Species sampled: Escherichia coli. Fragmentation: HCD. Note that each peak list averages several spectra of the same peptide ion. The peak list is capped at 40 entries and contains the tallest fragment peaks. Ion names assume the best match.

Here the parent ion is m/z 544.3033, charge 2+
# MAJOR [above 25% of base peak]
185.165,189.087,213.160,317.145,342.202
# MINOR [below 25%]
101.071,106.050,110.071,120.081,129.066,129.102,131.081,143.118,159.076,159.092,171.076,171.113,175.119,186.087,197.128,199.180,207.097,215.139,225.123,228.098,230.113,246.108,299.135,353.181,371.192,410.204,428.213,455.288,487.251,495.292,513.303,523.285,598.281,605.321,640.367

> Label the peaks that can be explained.
immonium Q = 101.071; y1 = 106.050; AG internal = 129.066; GT-CO internal = 131.081; GI-CO internal = 143.118; GT internal = 159.076; GI internal = 171.113; a2 = 185.165; QG internal = 186.087; y2-H2O = 189.087; y2 = 207.097; b2 = 213.160; AGT internal = 230.113; y3-H2O = 246.108; y4-H2O = 317.145; b3 = 342.202; ELQ-H2O internal = 353.181; ELQ internal = 371.192; ELQG internal = 428.213; b4 = 455.288; y6-H2O = 487.251; b6 = 640.367

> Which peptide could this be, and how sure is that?
VIELQGIAGTS
Confidence: confident, 99%

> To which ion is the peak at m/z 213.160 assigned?
mz=213.160; ion=b2; description=the first 2 residues (VI), charge 1+

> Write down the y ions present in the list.
y1 and y2.

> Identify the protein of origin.
Ribose import binding protein RbsB (rbsB, P02925), residues 151 to 161.

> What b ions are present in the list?
b2, b3, b4 and b6.